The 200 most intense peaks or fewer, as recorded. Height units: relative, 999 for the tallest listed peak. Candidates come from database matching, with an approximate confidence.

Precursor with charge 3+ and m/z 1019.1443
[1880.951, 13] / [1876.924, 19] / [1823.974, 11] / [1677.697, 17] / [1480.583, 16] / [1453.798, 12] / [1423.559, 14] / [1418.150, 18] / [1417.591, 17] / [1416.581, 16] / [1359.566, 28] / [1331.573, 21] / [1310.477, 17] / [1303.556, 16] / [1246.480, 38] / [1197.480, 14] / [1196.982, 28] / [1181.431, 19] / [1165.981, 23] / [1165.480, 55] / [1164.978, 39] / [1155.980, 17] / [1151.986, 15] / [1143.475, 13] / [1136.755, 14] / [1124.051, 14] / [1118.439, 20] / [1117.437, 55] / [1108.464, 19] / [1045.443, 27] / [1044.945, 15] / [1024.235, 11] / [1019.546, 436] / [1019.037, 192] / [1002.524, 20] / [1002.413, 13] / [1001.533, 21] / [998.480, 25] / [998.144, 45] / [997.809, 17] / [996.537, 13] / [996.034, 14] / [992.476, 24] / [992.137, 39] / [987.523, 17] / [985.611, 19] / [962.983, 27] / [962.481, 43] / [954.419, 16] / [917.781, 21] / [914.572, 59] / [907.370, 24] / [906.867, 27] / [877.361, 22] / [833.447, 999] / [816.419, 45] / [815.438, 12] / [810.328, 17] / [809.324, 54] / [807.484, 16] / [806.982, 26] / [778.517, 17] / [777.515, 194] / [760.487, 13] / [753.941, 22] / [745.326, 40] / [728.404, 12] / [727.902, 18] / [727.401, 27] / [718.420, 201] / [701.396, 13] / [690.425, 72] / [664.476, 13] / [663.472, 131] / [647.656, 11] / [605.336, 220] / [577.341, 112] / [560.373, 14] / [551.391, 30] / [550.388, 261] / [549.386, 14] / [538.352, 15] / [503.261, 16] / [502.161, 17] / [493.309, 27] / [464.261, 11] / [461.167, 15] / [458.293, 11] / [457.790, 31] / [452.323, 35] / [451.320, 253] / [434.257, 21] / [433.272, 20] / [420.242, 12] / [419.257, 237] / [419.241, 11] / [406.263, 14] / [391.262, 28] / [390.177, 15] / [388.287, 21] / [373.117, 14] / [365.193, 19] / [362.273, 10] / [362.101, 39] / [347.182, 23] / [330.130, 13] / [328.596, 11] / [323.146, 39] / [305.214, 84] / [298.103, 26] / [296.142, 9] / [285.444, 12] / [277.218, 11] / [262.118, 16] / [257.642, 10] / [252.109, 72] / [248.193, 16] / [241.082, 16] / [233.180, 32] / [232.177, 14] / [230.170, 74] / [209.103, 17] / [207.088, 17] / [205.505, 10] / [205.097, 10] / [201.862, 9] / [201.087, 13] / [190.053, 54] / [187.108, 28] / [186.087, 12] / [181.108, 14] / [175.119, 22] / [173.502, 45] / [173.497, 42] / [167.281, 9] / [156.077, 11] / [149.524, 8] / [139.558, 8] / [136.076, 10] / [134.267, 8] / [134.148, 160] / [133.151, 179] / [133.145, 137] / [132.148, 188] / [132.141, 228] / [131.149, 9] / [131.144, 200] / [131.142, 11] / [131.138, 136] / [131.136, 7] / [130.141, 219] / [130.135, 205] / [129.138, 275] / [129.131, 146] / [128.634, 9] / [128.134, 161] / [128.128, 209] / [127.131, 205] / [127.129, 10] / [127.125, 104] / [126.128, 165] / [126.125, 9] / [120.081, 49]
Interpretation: (+42.01)-M(+15.99)DGYQRPC(+57.02)DEIGFNAEEAHNIVK(+304.21)
Match probability: 0.99
Modifications: acetylation on the N-terminus, oxidation on M1, carbamidomethylation on C8 and a TMTpro tag on K23 | Monoisotopic mass: 3054.4136 Da | Explained intensity: 55% | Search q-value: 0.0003 | Measured neutral mass: 3054.411 Da
Assigned peaks: 451.320 -> y1; 550.388 -> y2; 663.472 -> y3; 777.515 -> y4; 914.572 -> y5; 457.790 -> y5++; 985.611 -> y6; 493.309 -> y6++; 1124.051 -> y17++; 917.781 -> y21+++; 190.053 -> b1; 362.101 -> b3; 809.324 -> b6; 1181.431 -> b9; 1310.477 -> b10; 1423.559 -> b11; 1480.583 -> b12; 906.867 -> b15++; 1196.982 -> b20++; 760.487 -> y4-NH3; 241.082 -> b2-CH4SO; 298.103 -> b3-CH4SO; 461.167 -> b4-CH4SO; 745.326 -> b6-CH4SO; 1002.413 -> b8-CH4SO; 1117.437 -> b9-CH4SO; 1246.480 -> b10-CH4SO; 1359.566 -> b11-CH4SO; 1416.581 -> b12-CH4SO; 1677.697 -> b14-CH4SO; 997.809 -> precursor-CH4SO+++; 323.146 -> int. AHN; 330.130 -> int. AEE; 365.193 -> int. HNI; 373.117 -> int. PC(+57.02)D; 390.177 -> int. GFNA; 464.261 -> int. HNIV; 502.161 -> int. PC(+57.02)DE; 120.081 -> Imm-F; 136.076 -> Imm-Y; 305.214 -> tag ion; 126.125 -> tag reporter; 126.128 -> tag reporter; 127.125 -> tag reporter; 127.129 -> tag reporter; 127.131 -> tag reporter; 128.128 -> tag reporter; 128.134 -> tag reporter; 129.131 -> tag reporter; 129.138 -> tag reporter; 130.135 -> tag reporter; 130.141 -> tag reporter; 131.136 -> tag reporter; 131.138 -> tag reporter; 131.142 -> tag reporter; 131.144 -> tag reporter; 131.149 -> tag reporter; 132.141 -> tag reporter; 132.148 -> tag reporter; 133.145 -> tag reporter; 133.151 -> tag reporter; 134.148 -> tag reporter; 452.323 -> y1 13C; 458.293 -> y5++ 13C; 551.391 -> y2 13C; 664.476 -> y3 13C; 778.517 -> y4 13C; 810.328 -> b6 13C; 907.370 -> b15++ 13C; 998.144 -> precursor-CH4SO+++ 13C; 998.480 -> precursor-CH4SO+++ 13C2; 1118.439 -> b9-CH4SO 13C; 1197.480 -> b20++ 13C; 1417.591 -> b12-CH4SO 13C

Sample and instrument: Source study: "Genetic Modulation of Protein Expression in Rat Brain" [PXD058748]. The sample was obtained from Rattus norvegicus. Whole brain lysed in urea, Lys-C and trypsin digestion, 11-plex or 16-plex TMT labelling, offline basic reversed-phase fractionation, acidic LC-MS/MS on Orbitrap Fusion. Sample conditions: material: whole brain. Enzyme: trypsin. The instrument in this experiment was Orbitrap Fusion; ions were fragmented by HCD.